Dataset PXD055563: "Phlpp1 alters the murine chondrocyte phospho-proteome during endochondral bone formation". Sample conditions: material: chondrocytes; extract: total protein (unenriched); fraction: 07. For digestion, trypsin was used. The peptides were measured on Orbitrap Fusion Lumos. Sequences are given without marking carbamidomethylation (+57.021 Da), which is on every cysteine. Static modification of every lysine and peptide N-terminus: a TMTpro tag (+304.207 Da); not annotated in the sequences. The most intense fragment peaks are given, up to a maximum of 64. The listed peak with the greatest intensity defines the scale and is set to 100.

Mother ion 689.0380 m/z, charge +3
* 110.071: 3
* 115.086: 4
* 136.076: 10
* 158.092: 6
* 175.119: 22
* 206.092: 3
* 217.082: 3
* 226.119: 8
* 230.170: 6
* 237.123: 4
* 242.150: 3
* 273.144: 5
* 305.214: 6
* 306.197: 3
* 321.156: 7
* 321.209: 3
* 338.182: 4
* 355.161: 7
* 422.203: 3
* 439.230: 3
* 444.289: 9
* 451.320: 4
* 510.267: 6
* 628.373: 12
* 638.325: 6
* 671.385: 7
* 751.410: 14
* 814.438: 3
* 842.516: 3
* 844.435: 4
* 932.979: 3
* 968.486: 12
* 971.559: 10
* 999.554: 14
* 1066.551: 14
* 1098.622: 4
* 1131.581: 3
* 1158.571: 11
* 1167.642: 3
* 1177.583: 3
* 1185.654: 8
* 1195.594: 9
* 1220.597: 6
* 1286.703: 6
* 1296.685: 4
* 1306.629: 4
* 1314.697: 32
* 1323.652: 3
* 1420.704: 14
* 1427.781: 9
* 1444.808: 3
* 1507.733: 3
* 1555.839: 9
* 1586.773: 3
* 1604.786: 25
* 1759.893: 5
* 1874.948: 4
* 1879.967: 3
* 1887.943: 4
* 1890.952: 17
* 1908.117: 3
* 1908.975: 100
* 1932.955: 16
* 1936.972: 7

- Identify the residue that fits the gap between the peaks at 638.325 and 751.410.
  The gap amounts to 113.085; the matching residue is leucine or isoleucine (L/I) at residue mass 113.084.

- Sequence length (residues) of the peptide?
  The peptide is 15 residues long.

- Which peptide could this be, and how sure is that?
  RPSPQEVSELQATYR (99%)

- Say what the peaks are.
  136.076 imm. Y; 158.092 y1-NH3; 175.119 y1; 217.082 int(SE); 226.119 int(PQ); 242.150 int(LQ); 305.214 tag ion; 321.156 y2-NH3; 338.182 y2; 355.161 int(PQE); 422.203 y3-NH3; 439.230 y3; 510.267 y4; 628.373 b3-NH3; 638.325 y5; 751.410 y6; 971.559 a6; 999.554 b6; 1066.551 y9; 1098.622 b7; 1167.642 b8-H2O; 1177.583 y10-H2O; 1185.654 b8; 1195.594 y10; 1286.703 a9; 1296.685 b9-H2O; 1306.629 y11-NH3; 1314.697 b9; 1323.652 y11; 1420.704 y12; 1427.781 b10; 1507.733 y13; 1555.839 b11; 1586.773 y14-H2O; 1604.786 y14

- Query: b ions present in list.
  b6, b7, b8, b9, b10 and b11.

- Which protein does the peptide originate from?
  Activating signal cointegrator 1 (Trip4, Q9QXN3), residues 475 to 489.

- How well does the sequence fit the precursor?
  Error in ppm: -0.1 (calculated m/z 689.0381).